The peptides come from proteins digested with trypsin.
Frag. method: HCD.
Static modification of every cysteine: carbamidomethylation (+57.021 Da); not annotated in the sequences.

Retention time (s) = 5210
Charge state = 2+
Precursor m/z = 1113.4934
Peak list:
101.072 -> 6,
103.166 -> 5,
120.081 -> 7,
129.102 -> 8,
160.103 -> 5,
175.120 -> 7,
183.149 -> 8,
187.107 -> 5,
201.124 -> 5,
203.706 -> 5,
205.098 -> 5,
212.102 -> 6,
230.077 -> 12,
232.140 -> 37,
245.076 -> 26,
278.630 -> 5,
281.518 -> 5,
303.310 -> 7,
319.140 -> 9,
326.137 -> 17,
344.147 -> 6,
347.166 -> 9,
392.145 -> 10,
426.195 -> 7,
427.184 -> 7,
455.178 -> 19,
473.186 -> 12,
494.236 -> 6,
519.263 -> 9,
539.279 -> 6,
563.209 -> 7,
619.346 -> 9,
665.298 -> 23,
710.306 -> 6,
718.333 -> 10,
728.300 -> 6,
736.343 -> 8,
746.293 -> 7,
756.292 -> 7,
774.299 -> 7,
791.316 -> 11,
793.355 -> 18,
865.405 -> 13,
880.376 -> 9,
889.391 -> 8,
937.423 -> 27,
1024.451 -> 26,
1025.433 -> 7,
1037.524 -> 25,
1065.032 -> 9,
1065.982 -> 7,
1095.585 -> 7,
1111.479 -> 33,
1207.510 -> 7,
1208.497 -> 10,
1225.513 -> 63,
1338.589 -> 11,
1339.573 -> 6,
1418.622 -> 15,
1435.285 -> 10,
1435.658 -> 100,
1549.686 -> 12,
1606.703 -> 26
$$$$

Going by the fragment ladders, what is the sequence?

The 2+ precursor at m/z 1113.4934 corresponds to a neutral mass of 2224.972 Da.

y ions, from the C-terminus, starting at water plus a proton (19.018):
y1 175.120: +156.102 = R
y2 232.140: +57.020 = G
y3 347.166: +115.026 = D
y4 494.236: +147.070 = F
y6 665.298: +171.062 = perhaps G + N (order unknown)
y7 736.343: +71.045 = A
y8 793.355: +57.012 = G
y9 880.376: +87.021 = S
y ion 1111.479: +231.103 = a gap that this step does not resolve
y ion 1225.513: +114.034 = N
y ion 1338.589: +113.076 = L/I
y ion 1435.658: +97.069 = P
y ion 1549.686: +114.028 = N
y ion 1606.703: +57.017 = G
End of the y ladder to MH+: 619.28 = a gap that this step does not resolve

b-ion series, N-terminus onward, starting at 1.007 (a proton):
b ion 344.147: +343.140 = a gap that this step does not resolve
b ion 473.186: +129.039 = E
b ion 791.316: +318.130 = a gap that this step does not resolve

The complement of y 1606.703 lies 147.10 from b 473.186: F

The steps fix <343.140>EFGNPLN<231.103>SGA<171.062>FDGR, where a mass stands for residues that they leave open. L = Leu or Ile.

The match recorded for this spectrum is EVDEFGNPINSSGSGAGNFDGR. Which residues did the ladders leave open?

The gap of 343.140 is EVD, calculated 343.138.
The gap of 231.103 is SSG, calculated 231.086.
The gap of 171.062 is GN, calculated 171.064.
Calculated mass 2224.962 Da; observed 2224.972 Da.

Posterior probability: 0.99
What each peak is:
- 1435.658: y(15)
- 1225.513: y(13)
- 232.140: y(2)
- 1111.479: y(12)
- 937.423: y(10)
- 245.076: int. DE
- 1606.703: y(17)
- 1024.451: y(11)
- 665.298: y(6)
- 455.178: b(4)-H2O
- 793.355: y(8)
- 326.137: b(3)-H2O
- 1418.622: y(15)-NH3
- 473.186: b(4)
- 1549.686: y(16)
- 1338.589: y(14)
- 791.316: b(7)
- 1208.497: y(13)-NH3
- 718.333: y(15)++
- 392.145: int. DEF
- 880.376: y(9)
- 319.140: int. FGN
- 347.166: y(3)
- 736.343: y(7)
- 175.120: y(1)
- 120.081: F immonium
- 1207.510: y(13)-H2O
- 774.299: b(7)-NH3
- 344.147: b(3)
- 494.236: y(4)
- 212.102: int. NP
- 201.124: a(2)
- 205.098: int. FG